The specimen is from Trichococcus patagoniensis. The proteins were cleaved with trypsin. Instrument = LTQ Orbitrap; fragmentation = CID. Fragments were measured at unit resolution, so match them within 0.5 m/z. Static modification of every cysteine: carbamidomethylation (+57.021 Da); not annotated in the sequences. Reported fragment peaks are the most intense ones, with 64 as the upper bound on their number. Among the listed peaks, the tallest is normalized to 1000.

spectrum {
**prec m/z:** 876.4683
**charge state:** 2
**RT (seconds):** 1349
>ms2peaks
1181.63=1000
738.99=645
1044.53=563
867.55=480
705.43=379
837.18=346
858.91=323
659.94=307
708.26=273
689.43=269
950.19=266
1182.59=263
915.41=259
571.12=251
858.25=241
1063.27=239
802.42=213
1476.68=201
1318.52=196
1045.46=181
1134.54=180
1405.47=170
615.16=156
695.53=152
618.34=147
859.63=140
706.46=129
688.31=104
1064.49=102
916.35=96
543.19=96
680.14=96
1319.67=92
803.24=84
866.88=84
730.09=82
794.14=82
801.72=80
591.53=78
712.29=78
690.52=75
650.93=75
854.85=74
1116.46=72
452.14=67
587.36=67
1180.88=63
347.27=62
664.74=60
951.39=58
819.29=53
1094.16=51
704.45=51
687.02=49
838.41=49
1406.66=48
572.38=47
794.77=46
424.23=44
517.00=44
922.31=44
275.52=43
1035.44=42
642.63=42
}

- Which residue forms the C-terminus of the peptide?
  That is arginine (R).

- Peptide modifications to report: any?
  No, nothing to report.

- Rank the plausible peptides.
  {"FQSAHHELIASAIATR": 0.99}

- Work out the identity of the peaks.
  1181.63 -> y11, 738.99 -> y14(2+) or b14(2+), 1044.53 -> y10, 867.55 -> precursor-H2O(2+), 837.18 -> b7, 659.94 -> y12(2+), 708.26 -> b6, 689.43 -> y7, 950.19 -> b8, 1182.59 -> y11 iso1, 915.41 -> y9, 571.12 -> b5, 1063.27 -> b9, 802.42 -> y8, 1476.68 -> y14 or b14, 1318.52 -> y12, 1134.54 -> b10, 1405.47 -> b13, 695.53 -> y13(2+), 618.34 -> y6, 916.35 -> y9 iso1, 543.19 -> a5, 680.14 -> a6, 1319.67 -> y12 iso1, 803.24 -> y8 iso1, 591.53 -> y11(2+), 690.52 -> y7 iso1, 650.93 -> y12-H2O(2+), 1116.46 -> b10-H2O, 347.27 -> y3, 951.39 -> b8 iso1, 819.29 -> b7-H2O, 1406.66 -> b13 iso1, 922.31 -> a8, 1035.44 -> a9

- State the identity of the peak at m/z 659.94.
  Identity of m/z 659.94: y12(2+) - the last 12 residues (HHELIASAIATR), charge 2+.